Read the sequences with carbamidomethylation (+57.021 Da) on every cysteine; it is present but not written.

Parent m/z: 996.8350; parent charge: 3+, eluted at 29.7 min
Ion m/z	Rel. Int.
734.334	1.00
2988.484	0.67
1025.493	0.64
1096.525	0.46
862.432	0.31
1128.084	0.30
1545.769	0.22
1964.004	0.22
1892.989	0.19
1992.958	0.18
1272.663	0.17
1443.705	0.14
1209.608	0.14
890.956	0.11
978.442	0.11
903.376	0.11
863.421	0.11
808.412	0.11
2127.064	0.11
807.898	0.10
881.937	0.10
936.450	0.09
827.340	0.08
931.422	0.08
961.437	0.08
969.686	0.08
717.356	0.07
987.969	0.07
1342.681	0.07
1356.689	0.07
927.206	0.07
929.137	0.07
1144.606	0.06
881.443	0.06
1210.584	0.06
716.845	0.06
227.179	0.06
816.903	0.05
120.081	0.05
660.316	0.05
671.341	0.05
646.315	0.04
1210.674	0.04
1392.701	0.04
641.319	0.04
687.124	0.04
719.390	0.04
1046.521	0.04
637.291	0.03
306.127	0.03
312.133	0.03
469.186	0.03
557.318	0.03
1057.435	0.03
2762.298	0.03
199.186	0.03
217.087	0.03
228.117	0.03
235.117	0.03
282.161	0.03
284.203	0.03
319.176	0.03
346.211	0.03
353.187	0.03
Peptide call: IIGFDNTRQVQCISFIAYKPPSFTDA (0.99)
Modifications: only the fixed ones
Chemical formula: C136H206N34O40S
Mass error: -0.7 ppm
Bond coverage: 14 of 25
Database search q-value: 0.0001
Precursor neutral mass: 2987.483 Da
Order not shown by the fragments: G3-V10, P21-F23, D25-A26
Assigned peaks: y3 = 306.13, y6 = 637.29, y7 = 734.33, y8 = 862.43, y9 = 1025.49, y10 = 1096.53, y11 = 1209.61, y12 = 1356.69, y13 = 1443.71, y24 = 2762.30, b2 = 227.18, b10 = 1144.61, b11 = 1272.66, b12²⁺ = 716.85, b13 = 1545.77, b14²⁺ = 816.90, b16 = 1892.99, b17 = 1964.00, b18 = 2127.06, b19²⁺ = 1128.08, b24²⁺ = 1392.70, b14-H2O²⁺ = 807.90, b14-NH3²⁺ = 808.41, b15-H2O²⁺ = 881.44, b15-NH3²⁺ = 881.94, prec = 2988.48, F immonium = 120.08

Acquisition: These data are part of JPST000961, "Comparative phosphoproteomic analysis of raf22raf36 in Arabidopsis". Origin (species): Arabidopsis thaliana. Digestion was done with trypsin. The spectra were recorded on TripleTOF 5600.